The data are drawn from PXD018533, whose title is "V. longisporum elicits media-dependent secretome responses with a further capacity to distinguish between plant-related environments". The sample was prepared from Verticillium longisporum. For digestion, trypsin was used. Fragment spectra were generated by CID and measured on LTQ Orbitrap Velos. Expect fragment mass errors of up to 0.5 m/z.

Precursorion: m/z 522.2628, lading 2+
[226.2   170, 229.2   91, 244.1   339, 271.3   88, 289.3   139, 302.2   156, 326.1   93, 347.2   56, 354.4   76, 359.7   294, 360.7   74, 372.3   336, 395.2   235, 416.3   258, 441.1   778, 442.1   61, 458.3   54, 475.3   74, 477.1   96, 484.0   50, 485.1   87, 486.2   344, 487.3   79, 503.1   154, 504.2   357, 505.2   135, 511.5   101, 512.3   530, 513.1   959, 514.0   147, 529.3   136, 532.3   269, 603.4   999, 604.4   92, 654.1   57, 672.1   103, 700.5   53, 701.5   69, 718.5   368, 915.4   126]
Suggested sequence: (-17.03)-QTLDAC(+57.02)KPK
Probability correct: 0.99
Precursor mass error: -0.7 ppm
Matched intensity: 70%
Bond coverage: 6 of 8
Precursor neutral mass: 1042.511 Da
Residues the ladder does not order: Q1-T2, P8-K9
Interpreted peaks: 226.2 y2-H2O | 244.1 y2 | 302.2 y5(2+) | 326.1 b3 | 354.4 y3-H2O | 359.7 y6(2+) | 372.3 y3 | 416.3 y7(2+) | 441.1 b4 | 442.1 b4 13C | 512.3 b5 | 513.1 precursor-H2O(2+) | 532.3 y4 | 603.4 y5 | 604.4 y5 13C | 654.1 b6-H2O | 672.1 b6 | 700.5 y6-H2O | 718.5 y6 | 915.4 y8-NH3